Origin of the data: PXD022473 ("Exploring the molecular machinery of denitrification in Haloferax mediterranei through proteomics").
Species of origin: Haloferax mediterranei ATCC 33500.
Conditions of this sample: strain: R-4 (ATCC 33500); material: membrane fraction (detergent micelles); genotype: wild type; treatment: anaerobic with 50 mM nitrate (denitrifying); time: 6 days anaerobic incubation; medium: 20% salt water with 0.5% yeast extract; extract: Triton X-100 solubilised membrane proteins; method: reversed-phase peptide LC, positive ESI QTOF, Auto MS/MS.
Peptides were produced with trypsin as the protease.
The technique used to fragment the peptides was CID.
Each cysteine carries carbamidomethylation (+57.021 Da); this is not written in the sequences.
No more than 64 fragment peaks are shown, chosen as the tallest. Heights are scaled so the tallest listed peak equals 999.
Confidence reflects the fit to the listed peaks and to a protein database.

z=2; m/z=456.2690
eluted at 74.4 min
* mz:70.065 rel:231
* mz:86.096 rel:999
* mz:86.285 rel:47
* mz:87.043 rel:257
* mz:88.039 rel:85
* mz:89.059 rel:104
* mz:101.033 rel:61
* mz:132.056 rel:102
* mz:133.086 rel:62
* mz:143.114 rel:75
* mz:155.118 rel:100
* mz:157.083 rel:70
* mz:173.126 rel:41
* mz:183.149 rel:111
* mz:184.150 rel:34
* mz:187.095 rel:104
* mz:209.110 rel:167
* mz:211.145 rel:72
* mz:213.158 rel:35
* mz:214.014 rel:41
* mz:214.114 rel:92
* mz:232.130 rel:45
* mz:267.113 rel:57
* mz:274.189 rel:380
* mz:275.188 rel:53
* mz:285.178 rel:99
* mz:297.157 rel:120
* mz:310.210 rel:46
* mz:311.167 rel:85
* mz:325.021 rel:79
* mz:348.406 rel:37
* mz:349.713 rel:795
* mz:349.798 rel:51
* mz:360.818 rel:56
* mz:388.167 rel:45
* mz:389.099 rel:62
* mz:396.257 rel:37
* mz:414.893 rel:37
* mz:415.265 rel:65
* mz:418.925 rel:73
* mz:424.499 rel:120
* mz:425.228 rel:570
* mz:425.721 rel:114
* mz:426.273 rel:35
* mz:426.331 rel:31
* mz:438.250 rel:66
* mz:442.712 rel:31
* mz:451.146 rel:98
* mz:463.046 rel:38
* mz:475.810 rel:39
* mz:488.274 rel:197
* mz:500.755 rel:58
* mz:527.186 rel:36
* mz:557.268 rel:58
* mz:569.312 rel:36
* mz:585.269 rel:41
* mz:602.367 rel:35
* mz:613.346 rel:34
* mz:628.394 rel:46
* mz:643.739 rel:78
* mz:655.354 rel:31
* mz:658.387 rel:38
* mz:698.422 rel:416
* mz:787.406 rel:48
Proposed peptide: [Carbamyl]-GLPLVDVR
Confidence in the match: favoured
Other possibilities: -
Observed mass: 910.523 Da
Interpreted peaks:
70.065: immonium P
86.096: immonium L/I
88.039: immonium D
101.033: b1
213.158: internal LV
214.114: b2
274.189: y2
310.210: internal PLV
311.167: b3
349.713: y6++
488.274: y4
698.422: y6